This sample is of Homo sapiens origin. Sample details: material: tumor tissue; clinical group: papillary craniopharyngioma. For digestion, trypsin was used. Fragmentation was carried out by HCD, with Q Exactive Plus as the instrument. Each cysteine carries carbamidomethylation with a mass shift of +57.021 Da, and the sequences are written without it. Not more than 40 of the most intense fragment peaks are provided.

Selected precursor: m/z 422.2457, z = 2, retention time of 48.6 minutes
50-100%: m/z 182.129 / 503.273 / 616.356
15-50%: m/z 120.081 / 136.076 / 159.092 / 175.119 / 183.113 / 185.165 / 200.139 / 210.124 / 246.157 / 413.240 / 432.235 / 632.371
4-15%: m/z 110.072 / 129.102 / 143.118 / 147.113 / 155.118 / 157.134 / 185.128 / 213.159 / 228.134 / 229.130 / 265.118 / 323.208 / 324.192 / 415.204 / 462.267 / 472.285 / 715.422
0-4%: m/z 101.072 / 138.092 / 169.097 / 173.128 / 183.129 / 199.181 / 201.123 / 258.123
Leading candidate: QVLAWAR - high, 99%
Calculated monoisotopic mass: 842.4763 Da; Error: +0.7 ppm; Matched intensity: 65%; Backbone bonds with an ion: 6 of 6; Protein match: Envoplakin (EVPL, Q92817); Organism: Homo sapiens; Order taken from the database: none
What each peak is:
y5	616.356
y4	503.273
y3	432.235
a2	200.139
prec-H2O++	413.240
y1	175.119
b2-H2O	210.124
internal VL-CO	185.165
y2	246.157
imm. W	159.092
b3-NH3	324.192
y3-NH3	415.204
b3-H2O	323.208
internal VL	213.159
y2-NH3	229.130
y6	715.422
internal LA-CO	157.134
internal LA	185.128
b2	228.134
internal AW	258.123
a1	101.072